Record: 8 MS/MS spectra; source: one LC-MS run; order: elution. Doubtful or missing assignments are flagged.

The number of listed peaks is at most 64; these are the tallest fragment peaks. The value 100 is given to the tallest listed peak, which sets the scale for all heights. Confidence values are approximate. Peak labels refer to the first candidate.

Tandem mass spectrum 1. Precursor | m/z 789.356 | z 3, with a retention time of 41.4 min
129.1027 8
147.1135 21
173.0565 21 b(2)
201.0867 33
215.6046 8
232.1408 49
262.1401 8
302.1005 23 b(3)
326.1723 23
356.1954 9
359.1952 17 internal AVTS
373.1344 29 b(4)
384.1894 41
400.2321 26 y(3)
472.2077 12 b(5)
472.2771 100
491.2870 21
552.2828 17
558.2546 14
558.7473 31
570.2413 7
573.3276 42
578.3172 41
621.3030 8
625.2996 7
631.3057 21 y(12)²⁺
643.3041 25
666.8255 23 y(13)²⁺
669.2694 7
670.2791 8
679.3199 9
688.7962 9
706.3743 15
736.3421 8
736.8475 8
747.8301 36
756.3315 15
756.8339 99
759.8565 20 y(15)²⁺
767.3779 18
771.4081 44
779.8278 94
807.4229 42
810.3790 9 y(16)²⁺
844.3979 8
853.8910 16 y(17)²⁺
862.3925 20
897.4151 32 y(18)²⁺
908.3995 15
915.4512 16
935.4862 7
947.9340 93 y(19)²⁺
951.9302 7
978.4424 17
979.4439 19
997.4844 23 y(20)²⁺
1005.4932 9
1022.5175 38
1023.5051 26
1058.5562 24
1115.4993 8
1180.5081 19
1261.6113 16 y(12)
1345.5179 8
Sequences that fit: {"GDEAVTSSTGEAGPSC[Carbamidomethyl]SSTGKPQR": "90%"}
PTMs: carbamidomethylation on C16; Elemental formula: C92H152N30O41S; Explained intensity: 25%; Cleavages seen: 11 of 23; Species: Gallus gallus
Further peaks fit a co-eluting peptide: APNTPASGANGDGSM[Oxidation]SQTQSGSTVK (3+), giving y(1) 147.1135, b(4) 384.1894, y(5) 491.2870, b(6) 552.2828, y(6) 578.3172, y(7) 706.3743, b(9) 767.3779, y(8) 807.4229, y(9) 935.4862, y(10) 1022.5175

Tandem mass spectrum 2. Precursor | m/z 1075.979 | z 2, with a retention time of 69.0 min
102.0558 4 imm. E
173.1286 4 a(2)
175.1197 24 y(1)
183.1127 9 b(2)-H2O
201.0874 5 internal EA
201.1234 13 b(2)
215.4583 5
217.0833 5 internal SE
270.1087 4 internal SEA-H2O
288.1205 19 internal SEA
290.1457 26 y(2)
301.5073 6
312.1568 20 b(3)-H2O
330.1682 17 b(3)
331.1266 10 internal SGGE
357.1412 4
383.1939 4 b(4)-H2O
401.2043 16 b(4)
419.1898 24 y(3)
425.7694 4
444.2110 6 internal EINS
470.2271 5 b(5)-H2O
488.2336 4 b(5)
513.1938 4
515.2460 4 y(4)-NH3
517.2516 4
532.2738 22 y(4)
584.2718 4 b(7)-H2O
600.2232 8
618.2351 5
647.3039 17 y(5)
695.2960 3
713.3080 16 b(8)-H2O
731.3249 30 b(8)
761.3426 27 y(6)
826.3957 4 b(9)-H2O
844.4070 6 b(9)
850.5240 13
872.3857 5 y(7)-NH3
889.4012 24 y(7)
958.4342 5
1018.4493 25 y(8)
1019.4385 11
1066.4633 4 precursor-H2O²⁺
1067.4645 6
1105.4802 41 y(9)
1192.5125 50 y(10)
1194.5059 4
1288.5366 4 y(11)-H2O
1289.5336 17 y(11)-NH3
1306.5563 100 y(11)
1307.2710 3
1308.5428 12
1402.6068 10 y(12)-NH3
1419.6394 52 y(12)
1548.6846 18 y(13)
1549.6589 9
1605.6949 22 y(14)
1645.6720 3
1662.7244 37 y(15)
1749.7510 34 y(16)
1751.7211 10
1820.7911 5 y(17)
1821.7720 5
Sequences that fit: {"LSEASGGEINSSEQNDLEDR as its M+1 isotope": "99%"}
PTMs: none; Elemental formula: C84H136N26O40; Explained intensity: 86%; Cleavages seen: 18 of 19; Species: Gallus gallus

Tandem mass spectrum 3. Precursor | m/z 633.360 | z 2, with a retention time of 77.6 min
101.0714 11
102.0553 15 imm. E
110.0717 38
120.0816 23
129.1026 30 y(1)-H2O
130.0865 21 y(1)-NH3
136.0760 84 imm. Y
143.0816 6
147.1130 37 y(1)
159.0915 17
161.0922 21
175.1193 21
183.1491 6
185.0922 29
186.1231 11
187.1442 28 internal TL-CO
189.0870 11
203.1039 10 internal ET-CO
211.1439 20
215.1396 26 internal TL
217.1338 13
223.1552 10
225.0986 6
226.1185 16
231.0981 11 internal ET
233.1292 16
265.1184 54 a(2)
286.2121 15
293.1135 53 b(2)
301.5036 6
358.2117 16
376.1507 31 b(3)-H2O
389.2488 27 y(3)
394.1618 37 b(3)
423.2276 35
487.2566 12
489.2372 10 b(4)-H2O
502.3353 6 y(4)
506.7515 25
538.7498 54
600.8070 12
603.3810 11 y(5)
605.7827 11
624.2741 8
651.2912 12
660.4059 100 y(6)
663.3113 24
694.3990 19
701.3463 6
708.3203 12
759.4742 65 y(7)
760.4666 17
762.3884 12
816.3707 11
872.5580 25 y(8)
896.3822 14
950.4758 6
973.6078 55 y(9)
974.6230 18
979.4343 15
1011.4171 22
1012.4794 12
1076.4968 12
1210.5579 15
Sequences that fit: {"YETLVGTIGK[Carbamidomethyl]K": "75%"}

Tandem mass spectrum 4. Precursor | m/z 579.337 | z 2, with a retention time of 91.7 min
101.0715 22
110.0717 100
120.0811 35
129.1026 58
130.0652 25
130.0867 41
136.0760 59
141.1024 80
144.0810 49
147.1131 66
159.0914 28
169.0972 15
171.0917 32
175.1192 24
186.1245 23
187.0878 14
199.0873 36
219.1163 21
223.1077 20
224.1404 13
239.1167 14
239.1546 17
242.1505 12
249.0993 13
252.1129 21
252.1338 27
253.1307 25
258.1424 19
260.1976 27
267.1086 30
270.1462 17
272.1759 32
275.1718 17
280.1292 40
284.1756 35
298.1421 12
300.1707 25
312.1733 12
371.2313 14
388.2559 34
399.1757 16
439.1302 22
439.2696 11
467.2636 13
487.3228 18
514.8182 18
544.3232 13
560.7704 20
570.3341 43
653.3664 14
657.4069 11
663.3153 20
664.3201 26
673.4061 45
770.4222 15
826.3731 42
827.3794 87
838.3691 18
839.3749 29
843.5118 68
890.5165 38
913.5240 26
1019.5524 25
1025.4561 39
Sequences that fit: no peptide assigned

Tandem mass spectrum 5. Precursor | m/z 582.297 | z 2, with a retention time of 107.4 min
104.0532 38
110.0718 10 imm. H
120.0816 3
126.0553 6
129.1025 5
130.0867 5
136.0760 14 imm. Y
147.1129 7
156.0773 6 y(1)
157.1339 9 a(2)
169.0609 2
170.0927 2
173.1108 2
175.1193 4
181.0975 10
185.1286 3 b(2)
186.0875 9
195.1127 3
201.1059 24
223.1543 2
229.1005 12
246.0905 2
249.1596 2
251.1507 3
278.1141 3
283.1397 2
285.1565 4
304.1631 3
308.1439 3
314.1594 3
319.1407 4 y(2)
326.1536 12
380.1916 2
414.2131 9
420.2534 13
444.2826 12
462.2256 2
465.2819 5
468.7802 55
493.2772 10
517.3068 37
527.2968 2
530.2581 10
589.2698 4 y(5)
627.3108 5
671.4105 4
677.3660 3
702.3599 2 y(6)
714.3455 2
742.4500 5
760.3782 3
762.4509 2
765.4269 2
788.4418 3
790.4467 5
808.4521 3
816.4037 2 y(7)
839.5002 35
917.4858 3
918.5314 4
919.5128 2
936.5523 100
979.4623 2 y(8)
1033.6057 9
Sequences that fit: {"ALYNIGNVYH": "35%", "ALYNLGNVYH": "35%"}
Leucine and isoleucine cannot be told apart here.

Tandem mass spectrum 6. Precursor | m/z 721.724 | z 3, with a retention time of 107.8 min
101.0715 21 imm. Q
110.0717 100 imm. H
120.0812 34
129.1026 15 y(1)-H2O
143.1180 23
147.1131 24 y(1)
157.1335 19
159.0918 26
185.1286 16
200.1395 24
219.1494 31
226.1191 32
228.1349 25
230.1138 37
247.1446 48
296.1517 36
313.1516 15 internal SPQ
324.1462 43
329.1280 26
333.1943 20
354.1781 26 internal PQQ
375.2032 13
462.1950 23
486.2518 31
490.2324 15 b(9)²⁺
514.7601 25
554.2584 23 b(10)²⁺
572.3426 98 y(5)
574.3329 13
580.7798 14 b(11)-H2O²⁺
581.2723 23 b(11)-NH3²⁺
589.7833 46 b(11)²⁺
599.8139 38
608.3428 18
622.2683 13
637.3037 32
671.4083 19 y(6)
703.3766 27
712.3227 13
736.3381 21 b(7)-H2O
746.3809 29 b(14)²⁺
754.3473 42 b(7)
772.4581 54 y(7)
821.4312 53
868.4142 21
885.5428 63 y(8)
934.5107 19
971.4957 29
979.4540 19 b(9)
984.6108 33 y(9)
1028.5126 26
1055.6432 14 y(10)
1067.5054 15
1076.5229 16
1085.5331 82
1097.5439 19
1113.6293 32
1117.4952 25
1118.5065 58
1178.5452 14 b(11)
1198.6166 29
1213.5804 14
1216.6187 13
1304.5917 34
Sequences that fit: {"IHSNQSSPQQAVLTVPSQLK as its M+1 isotope": "90%"}
PTMs: none; Elemental formula: C93H156N28O31; Explained intensity: 38%; Cleavages seen: 9 of 19; Species: Gallus gallus

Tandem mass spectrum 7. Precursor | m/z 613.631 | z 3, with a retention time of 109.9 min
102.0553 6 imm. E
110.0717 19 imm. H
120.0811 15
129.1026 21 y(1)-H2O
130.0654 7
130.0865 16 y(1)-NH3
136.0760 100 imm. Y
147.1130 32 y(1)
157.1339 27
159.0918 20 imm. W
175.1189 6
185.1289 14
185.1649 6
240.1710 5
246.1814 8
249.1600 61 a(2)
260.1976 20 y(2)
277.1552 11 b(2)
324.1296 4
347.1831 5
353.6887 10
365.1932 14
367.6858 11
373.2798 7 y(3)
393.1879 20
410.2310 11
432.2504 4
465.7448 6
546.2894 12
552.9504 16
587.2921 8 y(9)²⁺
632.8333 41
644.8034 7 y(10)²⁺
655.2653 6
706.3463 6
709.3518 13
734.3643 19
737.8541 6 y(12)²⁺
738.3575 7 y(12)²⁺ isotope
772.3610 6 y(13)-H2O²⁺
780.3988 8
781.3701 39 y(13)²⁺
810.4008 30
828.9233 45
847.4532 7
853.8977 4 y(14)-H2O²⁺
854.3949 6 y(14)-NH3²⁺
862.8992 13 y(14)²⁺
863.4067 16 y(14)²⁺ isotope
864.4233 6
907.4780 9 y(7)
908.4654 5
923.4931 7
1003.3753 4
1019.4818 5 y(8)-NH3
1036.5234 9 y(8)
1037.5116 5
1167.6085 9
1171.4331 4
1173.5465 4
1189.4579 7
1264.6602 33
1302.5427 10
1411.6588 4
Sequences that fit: {"LYSSVDHESC[Carbamidomethyl]TWIIK as its M+1 isotope": "99%"}
PTMs: carbamidomethylation on C10; Elemental formula: C82H124N20O26S; Explained intensity: 48%; Cleavages seen: 10 of 14; Species: Gallus gallus

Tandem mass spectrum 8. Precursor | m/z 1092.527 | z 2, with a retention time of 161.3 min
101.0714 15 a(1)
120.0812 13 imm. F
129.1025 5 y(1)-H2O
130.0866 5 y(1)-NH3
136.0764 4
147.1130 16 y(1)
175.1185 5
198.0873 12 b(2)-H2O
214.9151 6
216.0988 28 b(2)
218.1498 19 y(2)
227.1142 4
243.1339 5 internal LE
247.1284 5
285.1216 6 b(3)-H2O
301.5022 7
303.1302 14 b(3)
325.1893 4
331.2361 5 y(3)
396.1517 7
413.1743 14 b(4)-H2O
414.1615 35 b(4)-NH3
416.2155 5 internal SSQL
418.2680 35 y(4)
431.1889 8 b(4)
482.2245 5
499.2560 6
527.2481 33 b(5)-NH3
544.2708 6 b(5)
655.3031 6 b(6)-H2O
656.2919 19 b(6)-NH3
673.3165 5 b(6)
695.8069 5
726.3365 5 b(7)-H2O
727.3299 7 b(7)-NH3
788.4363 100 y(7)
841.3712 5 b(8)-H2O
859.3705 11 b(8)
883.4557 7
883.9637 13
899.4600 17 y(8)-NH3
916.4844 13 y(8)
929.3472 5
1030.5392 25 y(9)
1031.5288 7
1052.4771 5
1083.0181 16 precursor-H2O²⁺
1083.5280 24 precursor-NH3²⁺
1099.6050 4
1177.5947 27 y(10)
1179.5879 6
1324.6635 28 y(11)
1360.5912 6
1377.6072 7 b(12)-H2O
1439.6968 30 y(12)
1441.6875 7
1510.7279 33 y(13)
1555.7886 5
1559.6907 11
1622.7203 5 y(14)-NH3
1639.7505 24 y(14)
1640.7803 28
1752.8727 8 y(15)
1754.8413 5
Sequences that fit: {"QSSQLEADFFNQPC[Carbamidomethyl]ISLAK as its M+1 isotope": "99%"}
PTMs: carbamidomethylation on C14; Elemental formula: C95H147N25O32S; Explained intensity: 80%; Cleavages seen: 15 of 18; Species: Gallus gallus

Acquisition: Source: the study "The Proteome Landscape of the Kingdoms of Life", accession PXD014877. Sample conditions: organism: Gallus gallus; fraction: high-pH fraction 7. The protein sample was treated with trypsin for digestion. Recorded with HCD fragmentation (instrument: Q Exactive).